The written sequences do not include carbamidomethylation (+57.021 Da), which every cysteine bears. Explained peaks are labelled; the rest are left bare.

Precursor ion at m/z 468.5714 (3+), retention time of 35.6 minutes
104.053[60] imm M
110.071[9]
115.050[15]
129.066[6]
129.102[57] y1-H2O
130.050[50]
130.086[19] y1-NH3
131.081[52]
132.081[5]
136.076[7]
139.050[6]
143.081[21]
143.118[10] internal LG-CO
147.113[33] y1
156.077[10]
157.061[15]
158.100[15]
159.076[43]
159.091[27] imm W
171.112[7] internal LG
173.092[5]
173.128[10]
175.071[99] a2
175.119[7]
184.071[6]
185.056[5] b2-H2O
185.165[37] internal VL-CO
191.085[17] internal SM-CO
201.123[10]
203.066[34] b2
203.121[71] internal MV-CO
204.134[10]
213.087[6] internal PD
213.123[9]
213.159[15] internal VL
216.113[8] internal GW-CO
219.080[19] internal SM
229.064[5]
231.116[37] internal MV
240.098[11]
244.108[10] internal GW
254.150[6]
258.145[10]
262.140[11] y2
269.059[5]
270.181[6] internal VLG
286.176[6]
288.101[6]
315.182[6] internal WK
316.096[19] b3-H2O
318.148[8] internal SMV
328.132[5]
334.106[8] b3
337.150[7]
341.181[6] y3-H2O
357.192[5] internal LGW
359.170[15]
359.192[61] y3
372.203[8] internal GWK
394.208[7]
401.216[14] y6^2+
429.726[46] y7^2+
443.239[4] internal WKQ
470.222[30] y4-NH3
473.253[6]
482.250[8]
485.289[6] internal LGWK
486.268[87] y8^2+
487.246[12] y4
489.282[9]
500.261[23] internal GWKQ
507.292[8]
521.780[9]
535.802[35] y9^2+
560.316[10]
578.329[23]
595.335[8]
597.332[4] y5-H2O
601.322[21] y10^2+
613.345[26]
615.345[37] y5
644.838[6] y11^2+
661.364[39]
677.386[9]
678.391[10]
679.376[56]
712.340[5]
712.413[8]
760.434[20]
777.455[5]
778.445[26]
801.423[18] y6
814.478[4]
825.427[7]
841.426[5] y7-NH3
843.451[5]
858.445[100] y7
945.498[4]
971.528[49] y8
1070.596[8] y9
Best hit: DSMVLGWKQPDK, 0.99
Modifications: none
Elemental formula: C62H98N16O19S
Monoisotopic mass: 1402.6915 Da
Precursor error: +0.6 ppm
Matched intensity: 63%
Bonds covered: 11 of 11
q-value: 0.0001
Taxon: Homo sapiens

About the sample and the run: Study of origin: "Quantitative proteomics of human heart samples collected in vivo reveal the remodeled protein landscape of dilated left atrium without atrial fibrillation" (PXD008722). The sample material stems from Homo sapiens. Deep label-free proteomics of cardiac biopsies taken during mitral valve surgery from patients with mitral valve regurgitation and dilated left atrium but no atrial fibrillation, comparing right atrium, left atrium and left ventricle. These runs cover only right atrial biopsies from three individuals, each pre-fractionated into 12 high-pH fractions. Conditions of this sample: material: right atrium biopsy; clinical group: mitral valve regurgitation; fraction: 4. Enzymatic digestion was performed using trypsin. Acquired on Q Exactive with HCD.